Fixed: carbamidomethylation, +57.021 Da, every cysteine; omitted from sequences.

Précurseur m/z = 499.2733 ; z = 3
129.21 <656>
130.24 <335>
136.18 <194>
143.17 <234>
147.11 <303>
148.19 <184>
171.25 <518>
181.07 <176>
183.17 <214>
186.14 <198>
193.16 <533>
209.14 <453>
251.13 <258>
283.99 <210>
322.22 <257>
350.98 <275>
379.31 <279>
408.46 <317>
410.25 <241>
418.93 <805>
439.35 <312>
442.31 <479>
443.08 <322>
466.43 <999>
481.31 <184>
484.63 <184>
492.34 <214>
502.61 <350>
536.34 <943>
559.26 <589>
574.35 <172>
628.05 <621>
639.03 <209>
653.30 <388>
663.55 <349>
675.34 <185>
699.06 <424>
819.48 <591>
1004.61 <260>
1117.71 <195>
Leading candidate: VAAHLGKPWPYEK (confident)
Chemical formula: C72H106N18O17 | Matched intensity: 63% | Bonds covered: 9 of 12 | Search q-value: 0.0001 | Observed mass: 1494.798 Da | Order taken from the database: G6-K7, P8-W9, Y11-E12
Interpreted peaks: 129.21 = y1-H2O, 136.18 = immonium Y, 143.17 = a2, 147.11 = y1, 171.25 = b2, 379.31 = b4, 410.25 = y6++, 418.93 = y10+++, 439.35 = y3, 466.43 = y12+++, 492.34 = b5, 502.61 = y8++, 536.34 = y4, 559.26 = y9++, 628.05 = y10++, 663.55 = y11++, 675.34 = b12++, 699.06 = y12++, 819.48 = y6, 1004.61 = y8, 1117.71 = y9

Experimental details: The sample was prepared from Methylorubrum extorquens PA1. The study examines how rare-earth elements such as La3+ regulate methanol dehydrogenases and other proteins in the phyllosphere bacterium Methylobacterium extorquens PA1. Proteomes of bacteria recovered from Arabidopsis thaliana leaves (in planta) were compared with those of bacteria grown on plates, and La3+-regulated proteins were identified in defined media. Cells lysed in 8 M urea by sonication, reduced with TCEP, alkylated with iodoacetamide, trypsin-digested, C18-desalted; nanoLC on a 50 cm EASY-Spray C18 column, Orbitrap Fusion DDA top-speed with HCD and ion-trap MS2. Sample conditions: strain: PA1; material: bacterial cells; setting: in planta (Arabidopsis thaliana phyllosphere). Proteolysis: trypsin. Which instrument and fragmentation? Orbitrap Fusion and HCD. Expect fragment mass errors of up to 0.5 m/z.